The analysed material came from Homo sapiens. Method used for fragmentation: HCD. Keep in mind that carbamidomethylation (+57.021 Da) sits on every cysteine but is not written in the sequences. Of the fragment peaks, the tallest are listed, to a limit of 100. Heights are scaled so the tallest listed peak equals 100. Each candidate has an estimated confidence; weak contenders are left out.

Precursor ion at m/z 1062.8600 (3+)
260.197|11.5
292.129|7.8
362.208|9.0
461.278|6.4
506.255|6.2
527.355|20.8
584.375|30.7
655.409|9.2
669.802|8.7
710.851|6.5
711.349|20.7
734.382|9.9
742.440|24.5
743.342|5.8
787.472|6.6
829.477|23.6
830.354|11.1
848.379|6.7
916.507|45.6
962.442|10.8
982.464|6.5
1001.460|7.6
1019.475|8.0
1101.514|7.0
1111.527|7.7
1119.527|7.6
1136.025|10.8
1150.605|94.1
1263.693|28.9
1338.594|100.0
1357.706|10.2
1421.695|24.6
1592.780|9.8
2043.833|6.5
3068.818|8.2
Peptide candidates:
- STGGSSSGGGIGLTLGGTM(ox)GSNALSFSSSAGPGLLK (confidence 0.90)
PTMs: oxidation on M19 | Calculated monoisotopic mass: 3185.5510 Da | Precursor error: +2.2 ppm | Intensity explained: 50% | Source protein: Keratin, type II cytoskeletal 7 (KRT7, P08729) | Position in protein: 418-453 | Protein's organism: Homo sapiens
Fragment ions: {"260.20": "y2", "527.36": "y5", "584.38": "y6", "655.41": "y7", "742.44": "y8", "829.48": "y9", "848.38": "b11", "916.51": "y10", "1101.51": "b14-H2O", "1119.53": "b14", "1150.61": "y12", "1263.69": "y13"}